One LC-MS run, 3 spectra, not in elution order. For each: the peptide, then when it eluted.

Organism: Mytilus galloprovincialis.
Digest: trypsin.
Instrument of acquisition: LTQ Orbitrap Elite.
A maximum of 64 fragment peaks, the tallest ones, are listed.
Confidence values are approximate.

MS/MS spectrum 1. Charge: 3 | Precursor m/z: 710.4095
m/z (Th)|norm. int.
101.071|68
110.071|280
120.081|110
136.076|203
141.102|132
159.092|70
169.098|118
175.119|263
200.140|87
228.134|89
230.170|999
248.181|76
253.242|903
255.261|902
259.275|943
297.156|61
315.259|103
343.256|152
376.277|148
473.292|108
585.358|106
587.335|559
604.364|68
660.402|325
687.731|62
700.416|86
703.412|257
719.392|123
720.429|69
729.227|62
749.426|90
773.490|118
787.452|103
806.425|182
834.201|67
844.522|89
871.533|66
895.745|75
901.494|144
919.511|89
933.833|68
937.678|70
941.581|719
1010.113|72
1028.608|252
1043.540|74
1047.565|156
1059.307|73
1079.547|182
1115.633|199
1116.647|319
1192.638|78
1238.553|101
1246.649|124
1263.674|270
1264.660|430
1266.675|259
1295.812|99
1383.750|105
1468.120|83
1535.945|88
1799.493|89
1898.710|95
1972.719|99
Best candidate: DK[TMT6plex]NLSNLSSPAITSIALR (prob. 99%)
Identified fragments:
175.119  y1
660.402  y6
773.490  y7
844.522  y8
941.581  y9
1028.608  y10
1115.633  y11
473.292  b2
587.335  b3
700.416  b4
787.452  b5
901.494  b6
230.170  intact tag
Retention time: 140.9 min

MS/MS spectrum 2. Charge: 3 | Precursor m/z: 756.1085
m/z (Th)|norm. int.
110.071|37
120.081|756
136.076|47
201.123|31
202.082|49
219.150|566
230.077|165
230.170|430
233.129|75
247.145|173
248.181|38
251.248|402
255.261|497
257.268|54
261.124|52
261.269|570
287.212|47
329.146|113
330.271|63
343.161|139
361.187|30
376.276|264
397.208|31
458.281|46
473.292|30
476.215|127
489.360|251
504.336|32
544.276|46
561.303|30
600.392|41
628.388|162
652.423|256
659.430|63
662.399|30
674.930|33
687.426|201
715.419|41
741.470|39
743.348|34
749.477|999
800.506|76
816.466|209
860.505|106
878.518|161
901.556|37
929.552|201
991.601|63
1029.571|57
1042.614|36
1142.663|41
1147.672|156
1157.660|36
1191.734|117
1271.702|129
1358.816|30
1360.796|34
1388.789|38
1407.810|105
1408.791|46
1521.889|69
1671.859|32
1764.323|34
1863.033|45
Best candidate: FVNDLLTDK[TMT6plex]LEPYLK[TMT6plex] (prob. 99%)
Identified fragments:
376.276  y1
489.360  y2
652.423  y3
749.477  y4
878.518  y5
991.601  y6
674.930  y7^2+
247.145  b2
361.187  b3
476.215  b4
1388.789  b10
860.505  y5-H2O
219.150  a2
1360.796  a10
202.082  int(ND-CO)
230.077  int(ND)
233.129  int(PY-CO)
261.124  int(PY)
329.146  int(VND)
343.161  int(NDL)
473.292  int(DK[TMT6plex])
600.392  int(K[TMT6plex]LE)
687.426  int(LTDK[TMT6plex])
715.419  int(DK[TMT6plex]LE)
120.081  imm(F)
136.076  imm(Y)
230.170  intact tag
Retention time: 182.6 min

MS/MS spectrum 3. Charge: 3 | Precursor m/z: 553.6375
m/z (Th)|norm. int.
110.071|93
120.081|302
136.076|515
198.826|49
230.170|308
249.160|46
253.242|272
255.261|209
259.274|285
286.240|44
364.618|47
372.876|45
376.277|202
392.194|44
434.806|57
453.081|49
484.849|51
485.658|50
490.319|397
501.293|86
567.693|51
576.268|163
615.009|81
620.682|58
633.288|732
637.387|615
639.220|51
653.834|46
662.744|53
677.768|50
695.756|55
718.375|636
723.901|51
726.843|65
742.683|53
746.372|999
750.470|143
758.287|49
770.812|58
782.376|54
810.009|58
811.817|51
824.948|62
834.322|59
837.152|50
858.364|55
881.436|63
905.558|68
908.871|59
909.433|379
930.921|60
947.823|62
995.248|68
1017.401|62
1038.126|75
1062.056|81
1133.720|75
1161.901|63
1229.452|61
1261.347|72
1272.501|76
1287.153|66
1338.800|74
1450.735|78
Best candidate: [TMT6plex]-AC[Carbamidomethyl]N[Deamidated]GLYIFNK[TMT6plex] (prob. 98%)
Identified fragments:
376.277  y1
490.319  y2
637.387  y3
750.470  y4
576.268  b3
633.288  b4
746.372  b5
909.433  b6
718.375  a5
881.436  a6
120.081  imm(F)
136.076  imm(Y)
230.170  intact tag
Retention time: 149.4 min